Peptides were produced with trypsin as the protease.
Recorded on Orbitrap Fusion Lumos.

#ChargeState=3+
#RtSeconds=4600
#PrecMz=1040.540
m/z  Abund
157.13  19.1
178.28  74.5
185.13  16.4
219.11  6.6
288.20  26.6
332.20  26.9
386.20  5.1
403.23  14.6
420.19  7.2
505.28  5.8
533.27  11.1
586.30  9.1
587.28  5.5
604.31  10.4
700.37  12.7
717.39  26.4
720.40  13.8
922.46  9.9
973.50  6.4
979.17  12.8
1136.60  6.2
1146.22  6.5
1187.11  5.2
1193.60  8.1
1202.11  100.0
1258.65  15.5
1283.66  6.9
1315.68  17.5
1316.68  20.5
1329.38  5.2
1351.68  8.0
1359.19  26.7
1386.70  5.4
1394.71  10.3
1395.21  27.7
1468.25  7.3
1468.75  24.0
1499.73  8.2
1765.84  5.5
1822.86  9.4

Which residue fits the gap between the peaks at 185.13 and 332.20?
Delta = 147.07; match: phenylalanine (F) (residue mass 147.07).

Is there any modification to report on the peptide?
Negative.

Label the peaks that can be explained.
288.20	y2 +IR
720.40	y6
922.46	y8 +SD
1136.60	y10 +TI
1283.66	y11 +F
1499.73	y13 +TD
1765.84	y15 +HE
1822.86	y16 +G
1202.11	y22^2+
1258.65	y23^2+ +I
1315.68	y24^2+ +N
1394.71	y26^2+ +AS
1468.25	y27^2+ +F
979.17	y27^3+
185.13	b2 +AI
332.20	b3 +F
403.23	b4 +A
604.31	b6 +SN
717.39	b7 +I
1359.19	b26^2+
386.20	y3-NH3
1193.60	y22-NH3^2+
586.30	b6-H2O
587.28	b6-NH3
700.37	b7-NH3
157.13	a2
219.11	FA internal
420.19	FASN internal
1395.21	y26^2+ isotope
1468.75	y27^2+ isotope

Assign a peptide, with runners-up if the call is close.
AIFASNIPIISAVGHETDFTISDFVADIR
How sure: near certain, 99%
Not ruled out: nothing close